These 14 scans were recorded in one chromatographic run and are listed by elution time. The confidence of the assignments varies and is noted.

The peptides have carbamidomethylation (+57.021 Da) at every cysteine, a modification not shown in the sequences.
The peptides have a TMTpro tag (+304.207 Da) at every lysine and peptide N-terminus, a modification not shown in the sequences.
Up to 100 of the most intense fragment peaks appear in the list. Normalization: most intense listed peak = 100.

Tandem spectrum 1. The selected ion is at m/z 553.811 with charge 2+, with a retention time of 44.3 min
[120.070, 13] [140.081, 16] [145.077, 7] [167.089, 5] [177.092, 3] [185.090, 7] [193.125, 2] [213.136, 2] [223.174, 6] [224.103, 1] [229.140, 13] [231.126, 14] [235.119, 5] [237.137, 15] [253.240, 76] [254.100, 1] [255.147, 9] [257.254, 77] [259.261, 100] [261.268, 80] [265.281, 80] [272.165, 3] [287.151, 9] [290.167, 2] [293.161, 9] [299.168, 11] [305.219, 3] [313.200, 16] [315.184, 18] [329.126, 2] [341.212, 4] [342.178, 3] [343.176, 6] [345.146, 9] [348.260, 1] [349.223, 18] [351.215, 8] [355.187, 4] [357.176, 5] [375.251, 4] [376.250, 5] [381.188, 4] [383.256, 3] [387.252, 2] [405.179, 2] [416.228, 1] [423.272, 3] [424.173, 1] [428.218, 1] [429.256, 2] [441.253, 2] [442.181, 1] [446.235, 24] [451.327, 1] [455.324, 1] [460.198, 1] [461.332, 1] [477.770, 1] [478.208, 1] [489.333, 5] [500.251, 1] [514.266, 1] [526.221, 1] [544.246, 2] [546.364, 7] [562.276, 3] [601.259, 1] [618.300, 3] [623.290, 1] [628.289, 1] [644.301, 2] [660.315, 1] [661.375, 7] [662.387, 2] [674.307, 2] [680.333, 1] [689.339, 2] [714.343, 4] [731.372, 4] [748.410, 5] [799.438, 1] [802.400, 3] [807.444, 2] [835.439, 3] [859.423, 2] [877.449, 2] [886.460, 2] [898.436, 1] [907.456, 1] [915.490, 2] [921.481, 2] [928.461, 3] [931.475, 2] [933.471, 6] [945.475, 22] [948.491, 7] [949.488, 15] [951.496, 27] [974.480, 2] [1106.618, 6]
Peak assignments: 446.235 (y4), 731.372 (y7), 376.250 (b1), 489.333 (b2), 546.364 (b3), 661.375 (b4), 748.410 (b5), 835.439 (b6), 255.147 (y2-NH3), 342.178 (y3-NH3), 428.218 (y4-H2O), 544.246 (y5-NH3), 601.259 (y6-NH3), 714.343 (y7-NH3), 357.176 (y7-H2O++), 348.260 (a1), 461.332 (a2), 807.444 (a6)
Peptide call: ALGDSSPR (good, 90%)
Explained intensity: 10%; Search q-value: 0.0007; Protein's organism: Cricetulus griseus

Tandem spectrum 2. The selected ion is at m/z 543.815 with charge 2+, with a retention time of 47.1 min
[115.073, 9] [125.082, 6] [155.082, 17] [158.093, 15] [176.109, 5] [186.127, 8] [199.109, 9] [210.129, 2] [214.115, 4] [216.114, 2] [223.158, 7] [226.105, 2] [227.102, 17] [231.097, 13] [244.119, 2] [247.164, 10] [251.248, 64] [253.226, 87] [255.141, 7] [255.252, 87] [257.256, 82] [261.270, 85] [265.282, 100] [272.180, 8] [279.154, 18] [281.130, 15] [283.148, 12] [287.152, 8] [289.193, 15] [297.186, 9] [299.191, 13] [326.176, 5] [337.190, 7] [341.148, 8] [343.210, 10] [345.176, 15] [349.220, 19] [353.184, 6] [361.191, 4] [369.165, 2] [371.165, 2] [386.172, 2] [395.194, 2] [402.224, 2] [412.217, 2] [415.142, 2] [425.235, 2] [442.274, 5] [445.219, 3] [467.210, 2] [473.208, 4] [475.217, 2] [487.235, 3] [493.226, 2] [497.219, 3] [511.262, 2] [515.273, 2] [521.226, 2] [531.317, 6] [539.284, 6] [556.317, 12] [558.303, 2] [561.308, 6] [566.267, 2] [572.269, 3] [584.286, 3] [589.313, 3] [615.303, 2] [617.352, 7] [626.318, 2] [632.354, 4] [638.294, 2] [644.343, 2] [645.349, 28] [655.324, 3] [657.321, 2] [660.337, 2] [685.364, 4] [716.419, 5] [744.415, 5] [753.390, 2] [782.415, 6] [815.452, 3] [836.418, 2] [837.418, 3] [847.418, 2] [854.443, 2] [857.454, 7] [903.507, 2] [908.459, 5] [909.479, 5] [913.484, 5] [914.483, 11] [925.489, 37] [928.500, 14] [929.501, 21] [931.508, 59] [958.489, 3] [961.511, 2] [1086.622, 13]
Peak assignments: 343.210 (y3), 442.274 (y4), 556.317 (y5), 685.364 (y6), 645.349 (b3), 744.415 (b4), 815.452 (b5), 158.093 (y1-NH3), 255.141 (y2-NH3), 326.176 (y3-NH3), 539.284 (y5-NH3), 617.352 (a3), 716.419 (a4), 1086.622 (precursor)
Peptide call: PENVAPR (good, 90%)
Explained intensity: 11%; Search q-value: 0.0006

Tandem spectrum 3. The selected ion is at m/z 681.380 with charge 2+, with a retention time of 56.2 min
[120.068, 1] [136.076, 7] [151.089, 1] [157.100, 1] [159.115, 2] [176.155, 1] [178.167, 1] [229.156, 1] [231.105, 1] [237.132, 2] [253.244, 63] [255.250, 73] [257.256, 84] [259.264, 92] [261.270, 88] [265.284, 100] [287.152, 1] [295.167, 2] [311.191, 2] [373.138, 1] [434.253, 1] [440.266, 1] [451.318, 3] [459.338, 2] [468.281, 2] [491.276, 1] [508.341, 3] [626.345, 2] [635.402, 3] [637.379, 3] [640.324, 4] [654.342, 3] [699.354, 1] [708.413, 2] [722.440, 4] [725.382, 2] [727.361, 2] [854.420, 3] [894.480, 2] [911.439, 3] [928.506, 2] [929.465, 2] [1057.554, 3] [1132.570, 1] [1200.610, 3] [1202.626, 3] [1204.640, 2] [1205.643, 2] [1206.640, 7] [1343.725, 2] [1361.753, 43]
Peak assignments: 451.318 (y1), 508.341 (y2), 637.379 (y3), 708.413 (y4), 928.506 (y6), 434.253 (b1), 491.276 (b2), 654.342 (b3), 725.382 (b4), 854.420 (b5), 911.439 (b6), 626.345 (a3), 1361.753 (precursor), 136.076 (immonium Y)
Peptide call: EGYAEGK (good, 90%)
Explained intensity: 12%; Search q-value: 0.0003

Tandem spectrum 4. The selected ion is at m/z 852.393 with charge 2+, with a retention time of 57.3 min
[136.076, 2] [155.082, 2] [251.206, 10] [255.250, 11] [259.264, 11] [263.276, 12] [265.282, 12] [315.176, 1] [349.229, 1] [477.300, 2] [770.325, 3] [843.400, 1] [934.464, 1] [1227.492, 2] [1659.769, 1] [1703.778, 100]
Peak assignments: 770.325 (y6), 1227.492 (y11), 477.300 (b2), 934.464 (b7), 843.400 (precursor-H2O++), 1703.778 (precursor), 136.076 (immonium Y)
Peptide call: TAPGMGDQSGCYR (tentative, 60%); or another sequence or form (tentative, 40%)

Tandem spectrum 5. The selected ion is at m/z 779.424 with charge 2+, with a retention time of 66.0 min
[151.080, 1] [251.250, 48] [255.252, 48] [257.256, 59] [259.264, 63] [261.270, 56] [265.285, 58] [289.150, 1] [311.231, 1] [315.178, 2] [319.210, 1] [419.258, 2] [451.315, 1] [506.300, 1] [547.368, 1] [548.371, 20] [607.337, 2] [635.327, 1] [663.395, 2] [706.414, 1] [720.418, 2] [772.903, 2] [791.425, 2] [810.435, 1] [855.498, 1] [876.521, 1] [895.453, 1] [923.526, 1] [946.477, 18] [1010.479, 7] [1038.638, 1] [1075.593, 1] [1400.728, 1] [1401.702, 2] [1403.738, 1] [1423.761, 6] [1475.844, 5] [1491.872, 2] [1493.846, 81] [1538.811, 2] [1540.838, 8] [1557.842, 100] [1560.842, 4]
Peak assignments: 451.315 (y1), 548.371 (y2), 663.395 (y3), 810.435 (y4), 923.526 (y5), 419.258 (b1), 635.327 (b3), 895.453 (b5), 1010.479 (b6), 1075.593 (y7-CH4SO), 946.477 (b6-CH4SO), 607.337 (a3), 1557.842 (precursor)
Peptide call: NSELM(+15.99)DPK (good, 90%)
Explained intensity: 26%; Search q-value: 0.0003

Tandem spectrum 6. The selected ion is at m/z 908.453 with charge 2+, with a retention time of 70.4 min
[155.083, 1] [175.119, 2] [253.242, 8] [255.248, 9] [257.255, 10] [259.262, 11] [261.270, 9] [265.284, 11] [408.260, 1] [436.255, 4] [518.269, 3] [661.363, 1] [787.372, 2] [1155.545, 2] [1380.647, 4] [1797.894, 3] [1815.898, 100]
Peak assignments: 175.119 (y1), 518.269 (y6), 787.372 (y9), 1155.545 (y13), 1380.647 (y16), 436.255 (b1), 661.363 (b4), 408.260 (a1), 1815.898 (precursor)
Peptide call: MPGAPEAAPGDGAGASR (good, 90%)
Explained intensity: 65%; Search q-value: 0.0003; Protein's organism: Cricetulus griseus

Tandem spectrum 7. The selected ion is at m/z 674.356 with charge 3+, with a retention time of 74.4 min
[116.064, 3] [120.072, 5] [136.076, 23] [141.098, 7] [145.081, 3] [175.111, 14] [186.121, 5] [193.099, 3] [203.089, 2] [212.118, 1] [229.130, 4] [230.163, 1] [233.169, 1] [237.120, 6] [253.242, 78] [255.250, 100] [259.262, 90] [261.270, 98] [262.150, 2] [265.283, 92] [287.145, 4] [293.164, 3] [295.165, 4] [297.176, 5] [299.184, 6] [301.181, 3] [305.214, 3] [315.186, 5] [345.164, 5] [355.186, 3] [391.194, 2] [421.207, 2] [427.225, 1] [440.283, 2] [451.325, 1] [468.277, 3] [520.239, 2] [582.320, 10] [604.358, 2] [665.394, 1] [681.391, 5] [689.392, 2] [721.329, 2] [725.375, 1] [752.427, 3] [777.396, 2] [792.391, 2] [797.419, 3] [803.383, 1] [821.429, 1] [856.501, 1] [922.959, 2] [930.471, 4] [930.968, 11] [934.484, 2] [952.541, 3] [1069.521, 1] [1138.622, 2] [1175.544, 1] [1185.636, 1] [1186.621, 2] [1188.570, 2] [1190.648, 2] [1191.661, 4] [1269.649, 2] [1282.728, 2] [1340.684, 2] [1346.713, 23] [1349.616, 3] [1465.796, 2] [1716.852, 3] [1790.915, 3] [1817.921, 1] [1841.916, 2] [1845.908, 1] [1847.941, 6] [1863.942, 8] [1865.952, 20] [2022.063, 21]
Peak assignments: 262.150 (y2), 391.194 (y3), 520.239 (y4), 952.541 (y5), 1138.622 (y7), 1269.649 (y8), 1340.684 (y9), 777.396 (y11++), 468.277 (b1), 582.320 (b2), 681.391 (b3), 752.427 (b4), 1069.521 (b7), 440.283 (a1), 136.076 (immonium Y), 305.214 (cleaved tag)
Peptide call: YNVAMADKEESR (good, 90%)
Explained intensity: 9%; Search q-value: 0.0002

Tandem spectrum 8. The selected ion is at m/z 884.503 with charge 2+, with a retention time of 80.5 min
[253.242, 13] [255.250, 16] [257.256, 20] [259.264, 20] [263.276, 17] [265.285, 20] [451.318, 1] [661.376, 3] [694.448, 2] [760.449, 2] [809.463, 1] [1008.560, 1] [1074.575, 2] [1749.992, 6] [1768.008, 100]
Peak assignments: 451.318 (y1), 694.448 (y4), 809.463 (y5), 1008.560 (y7), 661.376 (b3), 760.449 (b4), 1074.575 (b7), 1768.008 (precursor)
Peptide call: DQLVAQDATAK (good, 90%)
Explained intensity: 50%; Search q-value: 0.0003

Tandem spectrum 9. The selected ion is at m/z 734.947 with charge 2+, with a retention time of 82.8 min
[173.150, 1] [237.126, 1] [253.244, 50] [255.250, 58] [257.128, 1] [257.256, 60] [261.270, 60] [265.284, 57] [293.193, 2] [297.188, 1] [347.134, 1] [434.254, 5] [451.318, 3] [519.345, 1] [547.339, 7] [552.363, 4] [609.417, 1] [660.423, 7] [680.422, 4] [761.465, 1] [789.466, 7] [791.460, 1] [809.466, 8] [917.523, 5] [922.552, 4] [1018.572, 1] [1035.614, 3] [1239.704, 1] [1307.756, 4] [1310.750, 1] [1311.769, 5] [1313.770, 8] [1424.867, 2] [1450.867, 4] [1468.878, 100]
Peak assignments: 451.318 (y1), 552.363 (y2), 680.422 (y3), 809.466 (y4), 922.552 (y5), 434.254 (b1), 547.339 (b2), 660.423 (b3), 789.466 (b4), 917.523 (b5), 1018.572 (b6), 791.460 (y4-H2O), 519.345 (a2), 761.465 (a4), 1468.878 (precursor)
Peptide call: ELIEQTK (good, 90%)
Explained intensity: 33%; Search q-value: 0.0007

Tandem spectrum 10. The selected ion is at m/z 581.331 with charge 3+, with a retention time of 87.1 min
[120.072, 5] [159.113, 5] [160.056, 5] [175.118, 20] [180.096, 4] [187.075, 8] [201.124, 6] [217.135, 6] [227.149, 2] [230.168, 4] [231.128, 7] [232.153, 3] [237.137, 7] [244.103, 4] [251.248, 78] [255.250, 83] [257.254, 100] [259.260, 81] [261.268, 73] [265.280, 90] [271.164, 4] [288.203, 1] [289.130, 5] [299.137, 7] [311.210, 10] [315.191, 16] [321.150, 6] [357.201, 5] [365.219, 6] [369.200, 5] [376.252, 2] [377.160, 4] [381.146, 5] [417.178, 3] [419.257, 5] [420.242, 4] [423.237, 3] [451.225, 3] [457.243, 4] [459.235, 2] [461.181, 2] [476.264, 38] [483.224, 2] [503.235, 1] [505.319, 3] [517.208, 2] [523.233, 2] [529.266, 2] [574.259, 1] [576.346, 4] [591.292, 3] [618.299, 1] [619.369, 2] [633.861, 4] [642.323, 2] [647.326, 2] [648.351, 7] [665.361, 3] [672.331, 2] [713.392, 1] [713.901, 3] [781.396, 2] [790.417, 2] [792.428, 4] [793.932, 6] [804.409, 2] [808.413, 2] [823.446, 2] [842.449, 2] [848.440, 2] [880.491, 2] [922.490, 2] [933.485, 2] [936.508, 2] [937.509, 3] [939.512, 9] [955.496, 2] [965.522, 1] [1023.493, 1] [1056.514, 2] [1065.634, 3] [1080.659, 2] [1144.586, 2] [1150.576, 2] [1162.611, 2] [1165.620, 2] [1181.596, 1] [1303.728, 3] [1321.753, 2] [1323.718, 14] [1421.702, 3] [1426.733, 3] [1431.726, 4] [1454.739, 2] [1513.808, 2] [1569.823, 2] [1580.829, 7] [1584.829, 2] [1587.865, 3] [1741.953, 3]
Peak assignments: 175.118 (y1), 288.203 (y2), 476.264 (y4), 591.292 (y5), 420.242 (b1), 648.351 (b3), 1080.659 (b4), 576.346 (b5++), 633.861 (b6++), 1323.718 (b7), 459.235 (y4-NH3), 574.259 (y5-NH3)
Peptide call: DLDKADGMIR (good, 90%)
Explained intensity: 11%; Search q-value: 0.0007

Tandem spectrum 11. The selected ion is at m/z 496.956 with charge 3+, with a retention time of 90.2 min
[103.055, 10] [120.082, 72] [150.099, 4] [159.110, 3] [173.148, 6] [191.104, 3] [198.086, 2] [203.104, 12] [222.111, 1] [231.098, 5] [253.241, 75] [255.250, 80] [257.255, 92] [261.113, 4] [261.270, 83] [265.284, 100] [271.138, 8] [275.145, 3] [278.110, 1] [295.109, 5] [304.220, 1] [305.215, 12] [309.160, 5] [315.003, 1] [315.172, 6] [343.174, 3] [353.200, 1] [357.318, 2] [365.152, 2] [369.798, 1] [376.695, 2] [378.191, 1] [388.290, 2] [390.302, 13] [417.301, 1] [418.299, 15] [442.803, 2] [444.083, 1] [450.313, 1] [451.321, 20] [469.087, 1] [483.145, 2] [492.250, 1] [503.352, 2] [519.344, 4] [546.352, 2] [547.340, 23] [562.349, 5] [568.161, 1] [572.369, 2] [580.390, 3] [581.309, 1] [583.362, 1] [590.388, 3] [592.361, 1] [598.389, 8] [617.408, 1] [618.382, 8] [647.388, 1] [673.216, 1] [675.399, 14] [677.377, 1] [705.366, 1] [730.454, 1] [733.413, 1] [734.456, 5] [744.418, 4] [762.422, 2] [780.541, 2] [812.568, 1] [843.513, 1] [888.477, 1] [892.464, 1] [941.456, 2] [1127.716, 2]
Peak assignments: 451.321 (y1), 598.389 (y2), 418.299 (b1), 547.340 (b2), 618.382 (b3), 675.399 (b4), 762.422 (b5), 744.418 (b5-H2O), 390.302 (a1), 519.344 (a2), 590.388 (a3), 120.082 (immonium F), 305.215 (cleaved tag)
Peptide call: IEAGSEFK (firm, 99%)
Explained intensity: 25%; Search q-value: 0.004

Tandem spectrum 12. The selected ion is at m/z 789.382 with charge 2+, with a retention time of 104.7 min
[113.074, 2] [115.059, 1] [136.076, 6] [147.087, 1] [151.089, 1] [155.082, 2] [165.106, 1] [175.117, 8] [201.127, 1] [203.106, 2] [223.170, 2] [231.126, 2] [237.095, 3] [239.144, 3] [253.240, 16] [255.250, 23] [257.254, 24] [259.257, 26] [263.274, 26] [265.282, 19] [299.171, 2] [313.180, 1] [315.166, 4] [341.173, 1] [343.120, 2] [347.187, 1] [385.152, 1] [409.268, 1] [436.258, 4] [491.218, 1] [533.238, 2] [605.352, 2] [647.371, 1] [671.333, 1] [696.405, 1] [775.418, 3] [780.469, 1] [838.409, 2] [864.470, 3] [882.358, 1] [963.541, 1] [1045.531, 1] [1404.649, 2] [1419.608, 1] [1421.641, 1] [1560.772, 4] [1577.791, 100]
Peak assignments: 175.117 (y1), 533.238 (y4), 882.358 (y7), 436.258 (b1), 696.405 (b3), 1045.531 (b6), 136.076 (immonium Y)
Peptide call: MFLYADNEDR (good, 90%)
Explained intensity: 7%; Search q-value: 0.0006; Protein's organism: Cricetulus griseus

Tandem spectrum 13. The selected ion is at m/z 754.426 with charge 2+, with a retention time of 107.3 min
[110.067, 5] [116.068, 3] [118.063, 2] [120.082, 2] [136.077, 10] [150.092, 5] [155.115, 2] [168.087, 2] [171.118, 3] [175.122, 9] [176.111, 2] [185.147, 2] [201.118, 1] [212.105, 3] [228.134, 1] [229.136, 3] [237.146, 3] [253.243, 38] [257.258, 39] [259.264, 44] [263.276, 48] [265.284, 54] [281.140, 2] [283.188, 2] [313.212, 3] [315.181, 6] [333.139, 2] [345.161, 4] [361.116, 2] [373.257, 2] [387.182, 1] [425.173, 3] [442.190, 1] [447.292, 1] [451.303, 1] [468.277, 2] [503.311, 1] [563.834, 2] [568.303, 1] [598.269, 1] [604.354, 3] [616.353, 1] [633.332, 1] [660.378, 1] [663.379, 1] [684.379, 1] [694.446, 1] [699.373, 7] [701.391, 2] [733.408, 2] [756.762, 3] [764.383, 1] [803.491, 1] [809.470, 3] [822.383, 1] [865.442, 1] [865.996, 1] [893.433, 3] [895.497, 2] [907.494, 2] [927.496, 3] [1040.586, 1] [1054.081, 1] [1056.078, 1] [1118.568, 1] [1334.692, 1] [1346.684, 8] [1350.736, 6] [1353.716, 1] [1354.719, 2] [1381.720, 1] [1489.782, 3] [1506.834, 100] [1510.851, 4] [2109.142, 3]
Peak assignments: 175.122 (y1), 373.257 (y3), 699.373 (y6), 927.496 (y8), 1040.586 (y9), 468.277 (b1), 694.446 (b3), 809.470 (b4), 568.303 (y5-NH3), 1118.568 (b7-NH3), 136.077 (immonium Y)
Peptide call: YLLDNPDVVR (good, 90%)
Explained intensity: 8%; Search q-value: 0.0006; Protein's organism: Cricetulus griseus

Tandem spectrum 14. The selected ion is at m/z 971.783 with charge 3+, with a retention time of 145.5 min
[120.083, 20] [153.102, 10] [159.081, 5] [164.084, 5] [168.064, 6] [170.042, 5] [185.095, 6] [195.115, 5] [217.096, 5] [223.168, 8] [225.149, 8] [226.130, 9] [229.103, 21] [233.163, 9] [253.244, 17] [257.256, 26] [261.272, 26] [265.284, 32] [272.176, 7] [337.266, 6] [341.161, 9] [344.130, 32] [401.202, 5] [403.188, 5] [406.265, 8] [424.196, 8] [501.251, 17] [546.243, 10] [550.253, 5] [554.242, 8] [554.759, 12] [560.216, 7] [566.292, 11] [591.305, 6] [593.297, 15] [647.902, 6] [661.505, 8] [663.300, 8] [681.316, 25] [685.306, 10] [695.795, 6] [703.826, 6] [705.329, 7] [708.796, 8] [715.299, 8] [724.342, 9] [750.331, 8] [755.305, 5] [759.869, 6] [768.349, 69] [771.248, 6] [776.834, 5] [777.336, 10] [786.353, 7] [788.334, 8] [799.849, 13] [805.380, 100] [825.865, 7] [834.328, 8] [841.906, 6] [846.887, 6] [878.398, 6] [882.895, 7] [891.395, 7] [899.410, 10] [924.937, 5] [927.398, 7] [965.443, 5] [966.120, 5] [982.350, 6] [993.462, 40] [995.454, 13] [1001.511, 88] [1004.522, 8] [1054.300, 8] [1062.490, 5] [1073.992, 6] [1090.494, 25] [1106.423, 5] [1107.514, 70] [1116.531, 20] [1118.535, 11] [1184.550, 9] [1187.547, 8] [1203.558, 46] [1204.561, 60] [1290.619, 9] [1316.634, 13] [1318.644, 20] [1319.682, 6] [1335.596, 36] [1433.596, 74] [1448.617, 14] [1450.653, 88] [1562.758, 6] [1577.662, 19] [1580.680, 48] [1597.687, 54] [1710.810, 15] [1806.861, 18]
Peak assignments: 272.176 (y2), 593.297 (y5), 805.380 (y7), 403.188 (y7++), 1001.511 (y9), 501.251 (y9++), 1116.531 (y10), 1203.558 (y11), 1316.634 (y12), 1806.861 (y16), 406.265 (b1), 566.292 (b2), 681.316 (b3), 768.349 (b4), 993.462 (b6), 1107.514 (b7), 1204.561 (b8), 1335.596 (b9), 1450.653 (b10), 1597.687 (b11), 1710.810 (b12), 550.253 (y10-NH3++), 846.887 (y15-NH3++), 663.300 (b3-H2O), 750.331 (b4-H2O), 1090.494 (b7-NH3), 1187.547 (b8-NH3), 1433.596 (b10-NH3), 1580.680 (b11-NH3), 966.120 (precursor-NH3+++), 344.130 (internal PMD), 120.083 (immonium F)
Peptide call: TCDSPQNPMDFISDPVPDSSFPR (firm, 99%)
Explained intensity: 63%; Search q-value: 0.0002

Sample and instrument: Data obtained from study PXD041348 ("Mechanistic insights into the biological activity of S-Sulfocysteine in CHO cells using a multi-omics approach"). In terms of species, the sample is from Cricetulus griseus. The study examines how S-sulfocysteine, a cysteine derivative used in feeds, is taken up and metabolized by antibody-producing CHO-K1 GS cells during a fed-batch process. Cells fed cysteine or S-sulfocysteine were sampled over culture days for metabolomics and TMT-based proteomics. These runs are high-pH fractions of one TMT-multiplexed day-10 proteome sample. Protein digestion was performed with trypsin. MS instrument: timsTOF Pro.